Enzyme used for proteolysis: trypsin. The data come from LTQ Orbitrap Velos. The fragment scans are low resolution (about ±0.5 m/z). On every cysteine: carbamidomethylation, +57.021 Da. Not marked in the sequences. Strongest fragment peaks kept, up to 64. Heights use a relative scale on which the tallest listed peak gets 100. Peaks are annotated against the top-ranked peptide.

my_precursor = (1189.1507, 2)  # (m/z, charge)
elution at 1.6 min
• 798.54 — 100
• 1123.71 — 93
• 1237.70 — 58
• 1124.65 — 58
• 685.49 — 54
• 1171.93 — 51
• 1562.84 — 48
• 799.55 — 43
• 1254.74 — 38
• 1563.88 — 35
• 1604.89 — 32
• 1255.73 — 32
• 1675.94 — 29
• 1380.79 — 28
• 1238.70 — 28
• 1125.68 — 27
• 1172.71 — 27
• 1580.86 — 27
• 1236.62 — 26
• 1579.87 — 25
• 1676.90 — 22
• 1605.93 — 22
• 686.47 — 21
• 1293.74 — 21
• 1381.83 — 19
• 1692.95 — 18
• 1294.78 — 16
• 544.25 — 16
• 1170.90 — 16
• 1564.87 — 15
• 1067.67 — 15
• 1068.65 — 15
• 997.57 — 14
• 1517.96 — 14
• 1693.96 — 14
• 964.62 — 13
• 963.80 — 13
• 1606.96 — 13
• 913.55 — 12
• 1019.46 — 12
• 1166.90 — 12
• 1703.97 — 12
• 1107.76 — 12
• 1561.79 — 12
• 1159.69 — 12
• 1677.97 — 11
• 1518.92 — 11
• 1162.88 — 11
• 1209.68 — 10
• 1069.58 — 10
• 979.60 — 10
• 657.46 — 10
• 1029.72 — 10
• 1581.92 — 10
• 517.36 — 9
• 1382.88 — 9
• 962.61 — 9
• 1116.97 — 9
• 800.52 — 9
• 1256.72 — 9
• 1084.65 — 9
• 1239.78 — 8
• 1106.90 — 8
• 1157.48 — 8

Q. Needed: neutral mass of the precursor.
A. Taking the proton mass 1.00728 off the m/z and then multiplying by 2 gives 2376.287 Da.

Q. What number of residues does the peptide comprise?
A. Residue count: 22.

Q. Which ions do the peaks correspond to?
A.
  517.36 y4
  685.49 y6
  798.54 y7
  913.55 y8
  1123.71 y10
  1293.74 y12
  1380.79 y13
  1517.96 y14
  1604.89 y15
  1703.97 y16
  997.57 b9
  1084.65 b10
  1254.74 b12
  1579.87 b15
  1692.95 b16
  544.25 b5-17
  657.46 b6-17
  979.60 b9-18
  1067.67 b10-17
  1237.70 b12-17
  1561.79 b15-18
  1562.84 b15-17
  1675.94 b16-17
  1236.62 y11 or b12-18
  686.47 y6 iso1
  799.55 y7 iso1
  1124.65 y10 iso1
  1238.70 b12-17 iso1
  1255.73 b12 iso1
  1294.78 y12 iso1
  1381.83 y13 iso1
  1518.92 y14 iso1
  1563.88 b15-17 iso1
  1580.86 b15 iso1
  1605.93 y15 iso1
  1676.90 b16-17 iso1
  1693.96 b16 iso1

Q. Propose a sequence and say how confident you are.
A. QLVGYLVSHSGLPLDLPALQEK - 99%

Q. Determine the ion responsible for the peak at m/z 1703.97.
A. The ion y16 accounts for m/z 1703.97: the last 16 residues (VSHSGLPLDLPALQEK), charge 1+.

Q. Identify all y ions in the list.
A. y4, y6, y7, y8, y10, y12, y13, y14, y15 and y16.

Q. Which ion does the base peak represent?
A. Identity of m/z 798.54: y7 - the last 7 residues (LPALQEK), charge 1+.

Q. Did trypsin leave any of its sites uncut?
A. There are none.